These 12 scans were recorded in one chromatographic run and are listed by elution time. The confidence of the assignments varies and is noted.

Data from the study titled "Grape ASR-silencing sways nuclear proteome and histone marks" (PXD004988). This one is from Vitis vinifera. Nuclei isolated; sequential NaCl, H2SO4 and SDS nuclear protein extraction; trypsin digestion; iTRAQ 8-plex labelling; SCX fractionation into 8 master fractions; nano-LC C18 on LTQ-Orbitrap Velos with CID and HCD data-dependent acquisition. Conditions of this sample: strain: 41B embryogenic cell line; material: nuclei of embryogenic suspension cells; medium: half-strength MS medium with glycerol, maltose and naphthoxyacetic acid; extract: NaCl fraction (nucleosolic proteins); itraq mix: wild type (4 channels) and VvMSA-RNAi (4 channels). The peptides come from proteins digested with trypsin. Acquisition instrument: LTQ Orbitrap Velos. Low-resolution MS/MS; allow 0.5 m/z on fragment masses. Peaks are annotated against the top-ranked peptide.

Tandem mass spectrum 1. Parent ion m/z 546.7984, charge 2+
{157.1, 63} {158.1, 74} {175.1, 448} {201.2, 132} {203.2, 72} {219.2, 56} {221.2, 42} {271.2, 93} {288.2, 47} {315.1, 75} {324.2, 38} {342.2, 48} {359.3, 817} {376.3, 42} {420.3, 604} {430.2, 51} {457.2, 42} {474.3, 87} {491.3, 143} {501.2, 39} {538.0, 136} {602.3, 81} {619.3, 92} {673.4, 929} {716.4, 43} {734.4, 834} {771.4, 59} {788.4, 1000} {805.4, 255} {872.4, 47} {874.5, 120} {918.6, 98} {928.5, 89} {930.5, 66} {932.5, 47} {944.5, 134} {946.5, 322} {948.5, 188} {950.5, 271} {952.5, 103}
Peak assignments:
175.1 → y1
288.2 → y2
359.3 → y3
474.3 → y4
673.4 → y6
420.3 → b1
491.3 → b2
619.3 → b3
734.4 → b4
805.4 → b5
918.6 → b6
157.1 → y1-H2O
158.1 → y1-NH3
271.2 → y2-NH3
342.2 → y3-NH3
457.2 → y4-NH3
716.4 → b4-H2O
788.4 → b5-NH3
602.3 → y5 or b3-NH3
538.0 → precursor-H2O 2+
Candidate peptides: {"(itraq8)-DAQDAIR": "high"}
Error: -5.1 ppm
Observed mass: 1091.582 Da

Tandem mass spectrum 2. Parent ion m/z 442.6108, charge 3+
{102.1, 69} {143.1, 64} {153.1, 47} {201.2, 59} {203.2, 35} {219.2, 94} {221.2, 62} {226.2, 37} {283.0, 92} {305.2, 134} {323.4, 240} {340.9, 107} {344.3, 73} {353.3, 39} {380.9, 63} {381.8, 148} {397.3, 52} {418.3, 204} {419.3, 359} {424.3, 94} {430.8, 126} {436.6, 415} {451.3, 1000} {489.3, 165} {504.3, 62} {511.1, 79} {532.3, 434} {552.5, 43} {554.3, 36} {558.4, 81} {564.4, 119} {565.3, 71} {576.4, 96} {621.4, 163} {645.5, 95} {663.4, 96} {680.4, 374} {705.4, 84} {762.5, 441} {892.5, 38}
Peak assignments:
451.3 → y1
226.2 → y1 2+
564.4 → y2
283.0 → y2 2+
621.4 → y3
419.3 → y5 2+
418.3 → b1
489.3 → b2
576.4 → b3
705.4 → b4
353.3 → b4 2+
762.5 → b5
381.8 → b5 2+
558.4 → b3-H2O
344.3 → b4-H2O 2+
436.6 → precursor-H2O 3+
Candidate peptides: {"(itraq8)-IASEGLK(itraq8)": "high"}
Error: -5.3 ppm
Observed mass: 1324.811 Da

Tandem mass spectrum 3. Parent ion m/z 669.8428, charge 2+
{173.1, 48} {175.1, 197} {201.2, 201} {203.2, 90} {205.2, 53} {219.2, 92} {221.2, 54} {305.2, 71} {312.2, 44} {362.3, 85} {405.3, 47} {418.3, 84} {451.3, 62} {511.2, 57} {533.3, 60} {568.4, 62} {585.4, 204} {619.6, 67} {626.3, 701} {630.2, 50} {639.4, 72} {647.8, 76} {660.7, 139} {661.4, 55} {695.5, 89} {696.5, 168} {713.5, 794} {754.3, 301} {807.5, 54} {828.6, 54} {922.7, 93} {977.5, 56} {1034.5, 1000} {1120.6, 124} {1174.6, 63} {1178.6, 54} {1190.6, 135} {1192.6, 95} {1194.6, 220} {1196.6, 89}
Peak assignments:
175.1 → y1
585.4 → y5
713.5 → y6
828.6 → y7
977.5 → y8
362.3 → b1
511.2 → b2
626.3 → b3
754.3 → b4
568.4 → y5-NH3
695.5 → y6-H2O
696.5 → y6-NH3
660.7 → precursor-H2O 2+
Candidate peptides: {"(itraq8)-GC(mmts)DQPLTVR": "high"}
Error: -2.1 ppm
Observed mass: 1337.671 Da

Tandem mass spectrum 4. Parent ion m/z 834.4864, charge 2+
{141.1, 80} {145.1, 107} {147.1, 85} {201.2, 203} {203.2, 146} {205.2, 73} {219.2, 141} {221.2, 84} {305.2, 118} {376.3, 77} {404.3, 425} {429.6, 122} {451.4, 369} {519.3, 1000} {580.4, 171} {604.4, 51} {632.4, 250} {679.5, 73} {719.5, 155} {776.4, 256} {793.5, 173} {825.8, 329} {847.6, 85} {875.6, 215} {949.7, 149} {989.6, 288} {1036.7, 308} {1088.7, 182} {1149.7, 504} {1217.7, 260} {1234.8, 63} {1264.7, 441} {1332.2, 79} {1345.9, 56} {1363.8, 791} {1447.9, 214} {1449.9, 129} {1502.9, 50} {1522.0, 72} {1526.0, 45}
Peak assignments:
451.4 → y1
580.4 → y2
679.5 → y3
793.5 → y4
949.7 → y6
1036.7 → y7
1149.7 → y8
1264.7 → y9
404.3 → b1
519.3 → b2
632.4 → b3
719.5 → b4
776.4 → b5
875.6 → b6
989.6 → b7
1088.7 → b8
1217.7 → b9
376.3 → a1
604.4 → a3
847.6 → a6
825.8 → precursor-H2O 2+
Candidate peptides: {"(itraq8)-VDISGVNVEK(itraq8)": "high"}
Error: -7.9 ppm
From protein: Large ribosomal subunit protein uL6 N-terminal domain-containing protein (VitviT2T_020634, A0ABY9D6N5)
Taxon: Vitis vinifera
Observed mass: 1666.958 Da

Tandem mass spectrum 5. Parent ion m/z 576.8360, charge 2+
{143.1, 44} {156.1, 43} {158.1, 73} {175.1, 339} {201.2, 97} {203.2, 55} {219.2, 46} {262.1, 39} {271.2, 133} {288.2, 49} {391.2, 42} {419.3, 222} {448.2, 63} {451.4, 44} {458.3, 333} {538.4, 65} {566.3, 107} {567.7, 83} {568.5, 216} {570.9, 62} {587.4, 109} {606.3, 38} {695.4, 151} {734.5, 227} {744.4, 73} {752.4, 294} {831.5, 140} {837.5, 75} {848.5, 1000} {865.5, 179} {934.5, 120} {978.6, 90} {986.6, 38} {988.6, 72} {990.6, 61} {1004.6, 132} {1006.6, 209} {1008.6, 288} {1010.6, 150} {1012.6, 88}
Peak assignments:
175.1 → y1
288.2 → y2
458.3 → y4
587.4 → y5
734.5 → y6
419.3 → b1
566.3 → b2
695.4 → b3
752.4 → b4
865.5 → b5
978.6 → b6
158.1 → y1-NH3
271.2 → y2-NH3
848.5 → b5-NH3
391.2 → a1
538.4 → a2
837.5 → a5
567.7 → precursor-H2O 2+
Candidate peptides: {"(itraq8)-NFEGILR": "low", "(itraq8)-NFEGLLR": "low"}
Observed mass: 1151.657 Da

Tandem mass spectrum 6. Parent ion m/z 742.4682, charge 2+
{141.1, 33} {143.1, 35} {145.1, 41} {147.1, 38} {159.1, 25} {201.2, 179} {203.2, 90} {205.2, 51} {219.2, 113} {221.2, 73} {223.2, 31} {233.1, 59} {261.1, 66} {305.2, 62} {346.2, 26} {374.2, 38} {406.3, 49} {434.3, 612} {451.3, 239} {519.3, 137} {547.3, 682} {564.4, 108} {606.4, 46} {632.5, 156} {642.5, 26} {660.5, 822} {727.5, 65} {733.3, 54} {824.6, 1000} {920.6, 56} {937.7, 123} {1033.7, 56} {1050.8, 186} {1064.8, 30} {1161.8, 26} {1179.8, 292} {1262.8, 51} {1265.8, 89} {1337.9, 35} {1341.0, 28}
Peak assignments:
451.3 → y1
564.4 → y2
727.5 → y3
824.6 → y4
937.7 → y5
1050.8 → y6
434.3 → b1
547.3 → b2
660.5 → b3
642.5 → b3-H2O
406.3 → a1
519.3 → a2
632.5 → a3
Candidate peptides: {"(itraq8)-ELIPYLK(itraq8)": "high"}
Error: -3.6 ppm
Observed mass: 1482.922 Da

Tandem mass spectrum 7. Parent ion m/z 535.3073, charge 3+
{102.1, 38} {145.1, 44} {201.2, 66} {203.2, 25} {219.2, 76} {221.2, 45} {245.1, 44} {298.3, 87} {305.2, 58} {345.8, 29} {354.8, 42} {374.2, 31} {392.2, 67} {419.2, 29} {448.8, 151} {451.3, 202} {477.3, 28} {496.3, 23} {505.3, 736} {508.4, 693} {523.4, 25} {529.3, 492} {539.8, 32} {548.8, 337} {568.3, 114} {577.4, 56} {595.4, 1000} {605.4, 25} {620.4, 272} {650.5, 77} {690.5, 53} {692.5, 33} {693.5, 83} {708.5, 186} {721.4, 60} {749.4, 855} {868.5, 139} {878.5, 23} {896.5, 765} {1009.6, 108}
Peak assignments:
451.3 → y1
508.4 → y2
595.4 → y3
298.3 → y3 2+
708.5 → y4
354.8 → y4 2+
392.2 → b1
620.4 → b3
749.4 → b4
896.5 → b5
448.8 → b5 2+
1009.6 → b6
548.8 → b7 2+
690.5 → y4-H2O
345.8 → y4-H2O 2+
419.2 → y5-H2O 2+
878.5 → b5-H2O
496.3 → b6-H2O 2+
539.8 → b7-H2O 2+
568.3 → b8-H2O 2+
477.3 → a2
868.5 → a5
505.3 → b2 or b6 2+
529.3 → precursor-H2O 3+
Candidate peptides: {"(itraq8)-SLDEFLSGK(itraq8)": "high"}
Error: -4.8 ppm
From protein: Translation elongation factor EF1B beta/delta subunit guanine nucleotide exchange domain-containing protein (VitviT2T_008774, A0ABY9C2U5)
Taxon: Vitis vinifera
Observed mass: 1602.900 Da

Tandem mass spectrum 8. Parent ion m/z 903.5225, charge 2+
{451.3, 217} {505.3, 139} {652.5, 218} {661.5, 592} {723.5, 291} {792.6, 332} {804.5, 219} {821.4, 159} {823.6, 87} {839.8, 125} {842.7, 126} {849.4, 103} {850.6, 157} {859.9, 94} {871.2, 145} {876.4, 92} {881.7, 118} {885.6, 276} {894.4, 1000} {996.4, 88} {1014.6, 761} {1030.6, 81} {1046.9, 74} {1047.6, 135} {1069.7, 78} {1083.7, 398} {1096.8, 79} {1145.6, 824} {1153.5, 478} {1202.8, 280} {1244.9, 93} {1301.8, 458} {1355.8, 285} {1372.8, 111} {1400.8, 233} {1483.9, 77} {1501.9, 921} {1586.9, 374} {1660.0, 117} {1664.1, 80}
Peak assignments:
451.3 → y1
661.5 → y3
792.6 → y4
1083.7 → y6
1301.8 → y8
1400.8 → y9
505.3 → b2
652.5 → b3
723.5 → b4
1014.6 → b6
1145.6 → b7
1355.8 → b9
894.4 → precursor-H2O 2+
Candidate peptides: {"(itraq8)-TVFAYQMPLK(itraq8)": "high"}
Error: -3.7 ppm
Observed mass: 1805.030 Da

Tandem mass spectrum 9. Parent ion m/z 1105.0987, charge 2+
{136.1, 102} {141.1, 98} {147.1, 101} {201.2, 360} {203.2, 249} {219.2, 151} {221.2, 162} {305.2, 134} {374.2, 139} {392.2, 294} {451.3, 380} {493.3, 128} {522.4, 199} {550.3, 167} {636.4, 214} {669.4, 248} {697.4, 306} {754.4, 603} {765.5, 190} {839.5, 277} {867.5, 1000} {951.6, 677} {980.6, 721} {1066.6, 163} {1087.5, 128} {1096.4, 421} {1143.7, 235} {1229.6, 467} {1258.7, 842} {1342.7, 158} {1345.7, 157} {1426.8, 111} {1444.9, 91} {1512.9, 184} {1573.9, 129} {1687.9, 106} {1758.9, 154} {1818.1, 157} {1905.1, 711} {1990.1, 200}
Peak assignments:
451.3 → y1
636.4 → y3
765.5 → y4
951.6 → y6
1066.6 → y7
1229.6 → y8
1342.7 → y9
1512.9 → y11
1818.1 → y14
392.2 → b1
493.3 → b2
550.3 → b3
697.4 → b4
754.4 → b5
867.5 → b6
980.6 → b7
1143.7 → b8
1258.7 → b9
1345.7 → b10
1444.9 → b11
1573.9 → b12
1687.9 → b13
1758.9 → b14
1426.8 → b11-H2O
669.4 → a4
839.5 → a6
522.4 → y2 or a3
1096.4 → precursor-H2O 2+
136.1 → Y immonium
Candidate peptides: {"(itraq8)-STGFGLIYDSVENAK(itraq8)": "high"}
Error: -2.7 ppm
Observed mass: 2208.183 Da

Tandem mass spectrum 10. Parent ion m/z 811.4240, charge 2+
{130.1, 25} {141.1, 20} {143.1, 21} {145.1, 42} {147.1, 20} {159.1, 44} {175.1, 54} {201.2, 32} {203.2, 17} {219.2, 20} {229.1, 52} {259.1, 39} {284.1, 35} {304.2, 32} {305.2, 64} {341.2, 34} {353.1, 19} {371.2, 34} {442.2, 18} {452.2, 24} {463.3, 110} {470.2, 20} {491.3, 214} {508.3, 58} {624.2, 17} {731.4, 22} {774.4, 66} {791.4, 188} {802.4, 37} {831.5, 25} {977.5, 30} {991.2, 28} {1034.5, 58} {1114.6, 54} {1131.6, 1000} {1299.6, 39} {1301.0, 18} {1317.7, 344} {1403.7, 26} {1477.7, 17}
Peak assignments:
175.1 → y1
508.3 → y4
791.4 → y7
977.5 → y8
1034.5 → y9
1131.6 → y10
491.3 → b1
831.5 → b4
304.2 → y2-H2O
305.2 → y2-NH3
774.4 → y7-NH3
463.3 → a1
802.4 → precursor-H2O 2+
159.1 → W immonium
Candidate peptides: {"(itraq8)-WPGWPGESVFR": "high"}
Error: -1.3 ppm
Observed mass: 1620.833 Da

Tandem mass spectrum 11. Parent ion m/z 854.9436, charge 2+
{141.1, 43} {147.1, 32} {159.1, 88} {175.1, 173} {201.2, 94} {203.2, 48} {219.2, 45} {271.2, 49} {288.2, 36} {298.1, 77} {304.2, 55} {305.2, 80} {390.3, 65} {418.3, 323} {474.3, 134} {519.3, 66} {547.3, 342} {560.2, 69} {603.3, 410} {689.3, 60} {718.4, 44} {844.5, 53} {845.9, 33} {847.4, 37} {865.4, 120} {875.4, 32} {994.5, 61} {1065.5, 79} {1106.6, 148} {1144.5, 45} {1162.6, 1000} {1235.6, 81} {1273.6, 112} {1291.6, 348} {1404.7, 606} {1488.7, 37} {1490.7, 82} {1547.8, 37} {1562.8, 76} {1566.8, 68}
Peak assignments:
175.1 → y1
288.2 → y2
474.3 → y3
603.3 → y4
718.4 → y5
865.4 → y6
994.5 → y7
1065.5 → y8
1162.6 → y9
1291.6 → y10
418.3 → b1
547.3 → b2
844.5 → b5
1106.6 → b7
1235.6 → b8
271.2 → y2-NH3
847.4 → y6-H2O
1144.5 → y9-H2O
1273.6 → y10-H2O
390.3 → a1
519.3 → a2
845.9 → precursor-H2O 2+
159.1 → W immonium
Candidate peptides: {"(itraq8)-LEPAEFDEWIR": "high"}
Error: -2.8 ppm
From protein: EF-hand domain-containing protein (VitviT2T_002143, A0ABY9BHK5)
Taxon: Vitis vinifera
Observed mass: 1707.873 Da

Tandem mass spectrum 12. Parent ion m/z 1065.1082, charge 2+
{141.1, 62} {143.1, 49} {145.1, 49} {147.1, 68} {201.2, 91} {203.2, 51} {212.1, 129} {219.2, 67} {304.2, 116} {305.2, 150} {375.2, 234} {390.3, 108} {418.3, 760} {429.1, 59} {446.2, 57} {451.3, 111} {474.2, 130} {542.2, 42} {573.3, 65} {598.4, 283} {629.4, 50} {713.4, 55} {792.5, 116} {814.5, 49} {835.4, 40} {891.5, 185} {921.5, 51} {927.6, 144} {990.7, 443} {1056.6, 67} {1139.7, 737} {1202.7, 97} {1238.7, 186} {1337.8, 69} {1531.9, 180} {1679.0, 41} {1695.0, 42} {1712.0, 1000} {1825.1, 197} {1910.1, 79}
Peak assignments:
451.3 → y1
598.4 → y2
713.4 → y3
814.5 → y4
927.6 → y5
1139.7 → y7
1238.7 → y8
1337.8 → y9
1712.0 → y12
418.3 → b1
629.4 → b3
792.5 → b4
891.5 → b5
990.7 → b6
1202.7 → b8
1531.9 → b11
1679.0 → b12
1695.0 → y12-NH3
390.3 → a1
Candidate peptides: {"(itraq8)-LPNYVVPDLTDFK(itraq8)": "high"}
Error: -0.5 ppm
Observed mass: 2128.202 Da